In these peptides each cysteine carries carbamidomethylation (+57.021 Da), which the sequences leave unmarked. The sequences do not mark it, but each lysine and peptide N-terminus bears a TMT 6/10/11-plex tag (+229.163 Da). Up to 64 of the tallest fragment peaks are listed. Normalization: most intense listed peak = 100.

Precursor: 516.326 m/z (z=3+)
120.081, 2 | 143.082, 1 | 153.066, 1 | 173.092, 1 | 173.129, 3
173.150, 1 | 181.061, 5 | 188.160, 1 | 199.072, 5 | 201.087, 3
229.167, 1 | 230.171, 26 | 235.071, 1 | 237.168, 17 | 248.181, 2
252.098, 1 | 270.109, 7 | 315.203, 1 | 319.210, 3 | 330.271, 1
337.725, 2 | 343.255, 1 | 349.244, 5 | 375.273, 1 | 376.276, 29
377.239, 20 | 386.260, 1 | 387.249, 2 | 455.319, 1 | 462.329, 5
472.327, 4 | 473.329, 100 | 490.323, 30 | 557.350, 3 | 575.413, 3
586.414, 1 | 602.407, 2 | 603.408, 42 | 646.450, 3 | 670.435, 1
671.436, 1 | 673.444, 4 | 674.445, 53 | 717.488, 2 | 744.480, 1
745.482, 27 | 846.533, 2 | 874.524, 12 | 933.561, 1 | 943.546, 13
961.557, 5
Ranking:
#1 FILAAESLPK (confidence 99%)
Calculated mass: 1545.9536 Da; Intensity explained: 88%; Bonds covered: 9 of 9; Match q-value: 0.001; Species: Homo sapiens; Neutral mass: 1545.956 Da; Cleavage: one end was not made by the enzyme; Stretches of unproven order: none
Peaks accounted for:
120.081  immonium F
143.082  int AA
173.092  int AE-CO
201.087  int AE
230.171  tag ion
237.168  y2++
349.244  a1
376.276  y1
377.239  b1
455.319  y2-H2O
462.329  a2
473.329  y2
490.323  b2
575.413  a3
586.414  y3
603.408  b3
646.450  a4
673.444  y4
674.445  b4
717.488  a5
745.482  b5
846.533  a6
874.524  b6
933.561  a7
943.546  b7-H2O
961.557  b7

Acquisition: The sample analysed here came from Homo sapiens. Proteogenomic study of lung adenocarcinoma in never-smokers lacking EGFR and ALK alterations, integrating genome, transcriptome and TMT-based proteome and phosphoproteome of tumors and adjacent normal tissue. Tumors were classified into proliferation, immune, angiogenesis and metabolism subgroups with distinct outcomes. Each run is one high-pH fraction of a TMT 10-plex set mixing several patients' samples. Experimental condition: material: lung tissue; clinical group: never-smoker lung adenocarcinoma without EGFR or ALK alteration; extract: tryptic peptides, high-pH reversed-phase fraction, global proteome; fraction: 24. Proteolytic enzyme: trypsin. Run on Q Exactive, fragmented with HCD.